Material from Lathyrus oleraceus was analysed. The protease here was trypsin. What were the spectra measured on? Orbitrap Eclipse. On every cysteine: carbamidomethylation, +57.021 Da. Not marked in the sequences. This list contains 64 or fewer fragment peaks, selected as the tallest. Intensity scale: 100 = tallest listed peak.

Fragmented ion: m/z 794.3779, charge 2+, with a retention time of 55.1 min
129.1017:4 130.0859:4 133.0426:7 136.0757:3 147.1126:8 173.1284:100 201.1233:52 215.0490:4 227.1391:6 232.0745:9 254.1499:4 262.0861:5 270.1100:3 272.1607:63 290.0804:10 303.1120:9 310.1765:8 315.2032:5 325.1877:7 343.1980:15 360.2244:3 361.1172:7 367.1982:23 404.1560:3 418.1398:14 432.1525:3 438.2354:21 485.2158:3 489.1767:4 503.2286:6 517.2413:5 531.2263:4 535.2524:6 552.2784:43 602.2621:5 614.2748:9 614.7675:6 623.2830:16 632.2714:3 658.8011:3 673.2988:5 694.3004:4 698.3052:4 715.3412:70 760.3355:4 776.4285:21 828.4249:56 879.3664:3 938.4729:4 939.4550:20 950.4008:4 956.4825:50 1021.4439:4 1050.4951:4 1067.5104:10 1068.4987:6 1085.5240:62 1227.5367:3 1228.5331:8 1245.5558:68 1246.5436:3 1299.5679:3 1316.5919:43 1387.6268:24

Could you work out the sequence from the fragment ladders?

In neutral form, the 2+ precursor at m/z 794.3779 has a mass of 1586.741 Da.

y series | from C-terminus | start H2O + H+ (19.018):
y1 147.1126: +128.0948 = K
y2 310.1765: +163.0639 = Y
y3 367.1982: +57.0217 = G
y4 438.2354: +71.0372 = A
y5 552.2784: +114.0430 = N
y6 715.3412: +163.0628 = Y
y7 828.4249: +113.0837 = L/I
y8 956.4825: +128.0576 = Q
y9 1085.5240: +129.0415 = E
y10 1245.5558: +160.0318 = C(+57.02)
y11 1316.5919: +71.0361 = A
y12 1387.6268: +71.0349 = A
Intact peptide (MH+) less the final y ion: 200.12 = maybe L/I + S, or T + V; order not shown

With a proton (1.007) as the starting point, the b ladder from the N-terminus reads:
b2 201.1233: +200.1160 = maybe L/I + S, or T + V; order not shown
b3 272.1607: +71.0374 = A
b4 343.1980: +71.0373 = A
b5 503.2286: +160.0306 = C(+57.02)
b6 632.2714: +129.0428 = E
b7 760.3355: +128.0641 = Q

Partial sequence: <gap 200.1160>AACEQLYNAGYK. Read L as L or I.

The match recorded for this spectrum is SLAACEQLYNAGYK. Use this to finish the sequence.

SL weighs 200.116, for the gap of 200.1160.
Peptide mass: 1586.740 Da (calculated).

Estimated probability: 0.99
Fragment assignments:
a2 173.1284
y6 715.3412
y10 1245.5558
b3 272.1607
y9 1085.5240
y7 828.4249
b2 201.1233
y8 956.4825
y11 1316.5919
y5 552.2784
y12 1387.6268
y3 367.1982
y4 438.2354
y8-NH3 939.4550
y10^2+ 623.2830
b4 343.1980
int CEQ 418.1398
y9-H2O 1067.5104
int CE 290.0804
int AAC 303.1120
y10-H2O^2+ 614.2748
int AC 232.0745
y1 147.1126
y2 310.1765
y10-NH3 1228.5331
immonium C(cam) 133.0426
b4-H2O 325.1877
int ACE 361.1172
y10-NH3^2+ 614.7675
y9-NH3 1068.4987
y5-NH3 535.2524
b5 503.2286
int CE-CO 262.0861
a4 315.2032
y1-NH3 130.0859
b7 760.3355
b3-H2O 254.1499
int ACEQ 489.1767
y1-H2O 129.1017
int CEQL 531.2263
y11^2+ 658.8011
b5-H2O 485.2158
immonium Y 136.0757
y11-NH3 1299.5679
b6 632.2714
int AACE 432.1525
y10-H2O 1227.5367